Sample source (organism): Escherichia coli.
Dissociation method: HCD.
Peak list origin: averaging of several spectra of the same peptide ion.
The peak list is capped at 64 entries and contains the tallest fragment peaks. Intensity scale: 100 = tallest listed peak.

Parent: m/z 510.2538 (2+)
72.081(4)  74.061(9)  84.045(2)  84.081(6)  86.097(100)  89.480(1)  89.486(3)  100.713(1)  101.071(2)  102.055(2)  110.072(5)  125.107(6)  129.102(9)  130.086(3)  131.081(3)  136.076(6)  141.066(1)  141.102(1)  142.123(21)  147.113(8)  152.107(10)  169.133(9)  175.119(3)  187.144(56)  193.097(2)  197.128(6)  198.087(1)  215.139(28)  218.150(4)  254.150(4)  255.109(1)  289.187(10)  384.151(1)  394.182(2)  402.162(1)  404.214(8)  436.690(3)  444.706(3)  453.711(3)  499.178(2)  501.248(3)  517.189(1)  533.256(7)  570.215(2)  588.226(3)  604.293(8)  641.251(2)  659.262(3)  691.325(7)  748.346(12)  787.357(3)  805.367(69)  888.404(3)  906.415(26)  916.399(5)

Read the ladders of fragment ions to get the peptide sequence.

Precursor m/z 510.2538, charge 2+, neutral mass 1018.493 Da.

In the y series, reading runs from the C-terminus and begins at water plus a proton (19.018):
y1 147.113: +128.095 = K
y2 218.150: +71.037 = A
y3 289.187: +71.037 = A
y4 404.214: +115.027 = D
y5 533.256: +129.042 = E
y6 604.293: +71.037 = A
y7 691.325: +87.032 = S
y8 748.346: +57.021 = G
y9 805.367: +57.021 = G
y10 906.415: +101.048 = T
Whole peptide (MH+) minus the last y ion: 113.09 = L/I

Matched peptide: LTGGSAEDAAK. Calculated mass: 1018.493 Da. These steps cannot tell L from I.

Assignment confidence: 99%
Explained peaks: 86.097 imm. L/I; 805.367 y9; 187.144 a2; 215.139 b2; 906.415 y10; 748.346 y8; 289.187 y3; 74.061 imm. T; 129.102 y1-H2O; 404.214 y4; 604.293 y6; 147.113 y1; 691.325 y7; 533.256 y5; 197.128 b2-H2O; 84.081 imm. K-NH3; 254.150 b3-H2O; 218.150 y2; 453.711 y10^2; 130.086 y1-NH3; 787.357 y9-H2O; 444.706 y10-H2O^2; 888.404 y10-H2O; 501.248 precursor-H2O^2; 84.045 imm. E-H2O; 102.055 imm. E; 394.182 y9-H2O^2